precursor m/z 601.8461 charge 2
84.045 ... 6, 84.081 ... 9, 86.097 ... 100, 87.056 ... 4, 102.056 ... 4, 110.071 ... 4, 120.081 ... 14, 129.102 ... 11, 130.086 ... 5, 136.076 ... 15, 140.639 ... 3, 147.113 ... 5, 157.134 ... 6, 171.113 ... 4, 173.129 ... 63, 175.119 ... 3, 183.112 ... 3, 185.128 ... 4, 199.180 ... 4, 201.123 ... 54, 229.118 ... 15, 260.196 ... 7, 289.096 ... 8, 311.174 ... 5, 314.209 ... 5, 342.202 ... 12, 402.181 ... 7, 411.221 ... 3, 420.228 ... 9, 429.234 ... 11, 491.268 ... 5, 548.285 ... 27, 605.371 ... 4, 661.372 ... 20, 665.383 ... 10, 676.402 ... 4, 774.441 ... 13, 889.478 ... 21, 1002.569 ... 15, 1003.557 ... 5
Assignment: SLLN(deam)IIGAC(cam)IK (confident)
PTMs: deamidation on N4 and carbamidomethylation on C9 | Chemical formula: C53H95N13O16S | Matched intensity: 80% | Bonds covered: 9 of 10 | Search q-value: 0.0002 | Species: Anaerostipes caccae
Ion assignments: 147.113 (y1), 260.196 (y2), 420.228 (y3), 491.268 (y4), 548.285 (y5), 661.372 (y6), 889.478 (y8), 1002.569 (y9), 201.123 (b2), 314.209 (b3), 429.234 (b4), 129.102 (y1-H2O), 130.086 (y1-NH3), 183.112 (b2-H2O), 411.221 (b4-H2O), 173.129 (a2), 171.113 (int(IG)), 229.118 (int(LN(deam))), 289.096 (int(GAC(cam))), 342.202 (int(LLN(deam))), 402.181 (int(IGAC(cam))), 84.081 (imm K-NH3), 86.097 (imm L/I)

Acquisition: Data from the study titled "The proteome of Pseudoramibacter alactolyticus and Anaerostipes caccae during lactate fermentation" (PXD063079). The study's record names Anaerostipes caccae and Pseudoramibacter alactolyticus. Recorded for this sample: material: cells; time: mid-exponential phase. Proteins were digested with trypsin. The instrument in this experiment was Q Exactive; ions were fragmented by HCD.